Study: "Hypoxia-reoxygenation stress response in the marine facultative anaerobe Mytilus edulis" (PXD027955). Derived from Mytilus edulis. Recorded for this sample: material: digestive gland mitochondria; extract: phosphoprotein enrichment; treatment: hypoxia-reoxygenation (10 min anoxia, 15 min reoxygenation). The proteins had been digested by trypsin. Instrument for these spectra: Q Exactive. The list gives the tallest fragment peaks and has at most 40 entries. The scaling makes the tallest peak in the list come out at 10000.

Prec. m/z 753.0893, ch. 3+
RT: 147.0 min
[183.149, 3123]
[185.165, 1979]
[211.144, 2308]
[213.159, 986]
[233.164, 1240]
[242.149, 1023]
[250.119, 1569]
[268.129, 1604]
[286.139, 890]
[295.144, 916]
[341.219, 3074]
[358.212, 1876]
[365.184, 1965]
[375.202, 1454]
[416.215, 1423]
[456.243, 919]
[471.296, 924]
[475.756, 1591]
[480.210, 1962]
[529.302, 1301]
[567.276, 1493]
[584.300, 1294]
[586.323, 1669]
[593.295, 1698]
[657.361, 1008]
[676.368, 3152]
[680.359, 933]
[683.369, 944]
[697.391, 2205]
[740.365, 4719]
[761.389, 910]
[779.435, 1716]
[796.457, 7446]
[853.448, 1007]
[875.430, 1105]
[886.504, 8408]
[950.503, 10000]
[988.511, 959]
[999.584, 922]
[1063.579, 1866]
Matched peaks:
183.149 internal LP-CO
185.165 a(2)
211.144 internal LP
213.159 b(2)
242.149 internal IQ
268.129 internal PST-H2O
286.139 internal PST
341.219 b(3)
358.212 internal PIF
365.184 y(3)
416.215 y(4)-CH4SO
456.243 internal IENV
471.296 internal LPIF
475.756 y(8)++
480.210 y(4)
529.302 y(5)-CH4SO
586.323 internal PIFID
593.295 y(5)
657.361 internal PIFIDA
676.368 y(6)-CH4SO
680.359 b(6)-NH3
697.391 b(6)
740.365 y(6)
779.435 b(7)-NH3
796.457 b(7)
853.448 y(7)
886.504 y(8)-CH4SO
950.503 y(8)
999.584 y(9)-CH4SO
1063.579 y(9)
Top hit: VIQIENVPSTLLPIFIDAM[+15.9949]K (0.99)
Calculated mass: 2256.2439 Da; Mass error: +0.9 ppm; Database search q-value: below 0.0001; Protein's organism: Mytilus edulis; Residues the ladder does not order: V1-I2, I4-N6, P8-L11, A18-K20